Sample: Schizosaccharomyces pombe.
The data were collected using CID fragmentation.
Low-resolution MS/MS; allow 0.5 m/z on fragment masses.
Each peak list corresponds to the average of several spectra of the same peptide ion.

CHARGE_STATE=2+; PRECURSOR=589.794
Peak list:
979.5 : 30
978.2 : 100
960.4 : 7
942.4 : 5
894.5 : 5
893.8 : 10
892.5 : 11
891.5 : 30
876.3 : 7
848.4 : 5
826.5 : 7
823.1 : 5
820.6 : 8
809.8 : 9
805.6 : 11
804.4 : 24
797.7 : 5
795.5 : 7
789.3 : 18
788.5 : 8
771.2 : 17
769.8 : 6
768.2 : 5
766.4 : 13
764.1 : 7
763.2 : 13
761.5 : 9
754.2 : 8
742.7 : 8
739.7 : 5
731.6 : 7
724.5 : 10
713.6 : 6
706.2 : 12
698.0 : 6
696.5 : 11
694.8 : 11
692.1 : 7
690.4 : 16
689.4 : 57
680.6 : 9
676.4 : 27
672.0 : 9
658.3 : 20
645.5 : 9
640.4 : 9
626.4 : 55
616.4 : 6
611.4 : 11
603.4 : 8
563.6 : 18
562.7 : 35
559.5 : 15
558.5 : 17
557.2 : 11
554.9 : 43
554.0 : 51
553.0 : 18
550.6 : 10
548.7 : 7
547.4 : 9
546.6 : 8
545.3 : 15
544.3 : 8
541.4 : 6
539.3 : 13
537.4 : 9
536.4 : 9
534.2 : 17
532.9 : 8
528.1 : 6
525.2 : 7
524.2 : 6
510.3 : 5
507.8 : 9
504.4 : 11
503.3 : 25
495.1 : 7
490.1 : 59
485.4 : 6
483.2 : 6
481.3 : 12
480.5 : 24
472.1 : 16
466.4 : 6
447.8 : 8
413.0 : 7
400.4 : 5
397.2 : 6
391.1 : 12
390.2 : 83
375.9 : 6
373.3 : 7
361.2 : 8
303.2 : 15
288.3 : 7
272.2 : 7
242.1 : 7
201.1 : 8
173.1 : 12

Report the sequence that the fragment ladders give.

A neutral mass of 1177.573 Da follows from the precursor at m/z 589.794 with charge 2+.

The y ladder begins at 19.018 (water plus a proton) and is read from the C-terminus:
y2 303.2: +284.2 = a gap that could be F + H, or H + M(+15.99), or K/Q + R
y3 390.2: +87.0 = S
y4 503.3: +113.1 = L/I
y5 689.4: +186.1 = W
y6 804.4: +115.0 = D
y7 891.5: +87.1 = S
Subtract the last y ion from the whole peptide (MH+): 287.1 = a gap that could be M + R, or T + W

b series (read from the N-terminus; start 1.007, a proton):
b2 201.1: +200.1 = a gap that could be A + E, or C + P, or L/I + S, or T + V
b3 288.3: +87.2 = S
b ion 676.4: +388.1 = a stretch that the mass alone does not identify
b ion 789.3: +112.9 = L/I
From the last b ion to the whole peptide (MH+, less water): 371.3 = a stretch that the mass alone does not identify

Combined: <200.1>SSDWLS<284.2>. These steps give only the mass of each gap. Leu and Ile weigh the same, so both are written L.

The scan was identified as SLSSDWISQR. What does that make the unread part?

200.1 Da is SL, whose residues add up to 200.116.
284.2 Da is QR, whose residues add up to 284.160.
Its calculated mass is 1177.573 Da, and the precursor gives 1177.573.

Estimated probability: 0.99
Ion assignments: 390.2 (y3+) | 490.1 (b5+ or y8++) | 689.4 (y5+) | 891.5 (y7+) | 676.4 (b6+) | 503.3 (y4+) | 804.4 (y6+) | 658.3 (b6-H2O+) | 789.3 (b7+) | 690.4 (y5+ isotope) | 303.2 (y2+) | 173.1 (a2+) | 391.1 (y3+ isotope) | 504.4 (y4+ isotope) | 892.5 (y7+ isotope) | 805.6 (y6+ isotope) | 201.1 (b2+) | 960.4 (y8-H2O+) | 288.3 (b3+) | 848.4 (a8+)